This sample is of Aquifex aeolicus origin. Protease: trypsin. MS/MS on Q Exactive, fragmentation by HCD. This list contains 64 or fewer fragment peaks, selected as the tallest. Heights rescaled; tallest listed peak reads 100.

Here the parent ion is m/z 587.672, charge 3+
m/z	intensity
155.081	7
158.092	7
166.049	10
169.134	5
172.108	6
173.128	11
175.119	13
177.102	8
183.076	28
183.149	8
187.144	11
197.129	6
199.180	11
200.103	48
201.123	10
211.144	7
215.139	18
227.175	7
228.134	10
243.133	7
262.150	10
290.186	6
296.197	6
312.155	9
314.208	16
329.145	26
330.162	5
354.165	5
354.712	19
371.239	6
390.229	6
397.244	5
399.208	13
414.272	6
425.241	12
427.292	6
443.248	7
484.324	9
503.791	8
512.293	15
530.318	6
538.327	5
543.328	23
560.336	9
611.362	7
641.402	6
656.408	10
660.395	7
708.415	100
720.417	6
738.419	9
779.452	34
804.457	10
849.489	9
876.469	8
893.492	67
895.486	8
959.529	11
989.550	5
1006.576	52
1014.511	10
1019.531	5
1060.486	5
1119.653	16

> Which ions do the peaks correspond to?
158.092 = y1-NH3, 169.134 = int. PV-CO, 172.108 = a2, 173.128 = int. LS-CO, 175.119 = y1, 183.076 = b2-NH3, 197.129 = int. PV, 199.180 = int. LL-CO, 200.103 = b2, 201.123 = int. LS, 215.139 = int. EL-CO, 227.175 = int. LL, 228.134 = int. LN, 243.133 = int. EL, 262.150 = y2, 296.197 = int. LSL-H2O, 314.208 = int. LSL, 329.145 = b3, 354.712 = y6²⁺, 390.229 = y7²⁺, 399.208 = y3, 427.292 = int. LSLL, 443.248 = int. ELSL, 503.791 = y9²⁺, 512.293 = y4, 560.336 = y10²⁺, 611.362 = y5, 660.395 = y12²⁺, 708.415 = y6, 779.452 = y7, 876.469 = y8-NH3, 893.492 = y8, 989.550 = y9-NH3, 1006.576 = y9, 1119.653 = y10

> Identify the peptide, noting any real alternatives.
AQELSLLLNAPVLHSR
P(correct): 0.99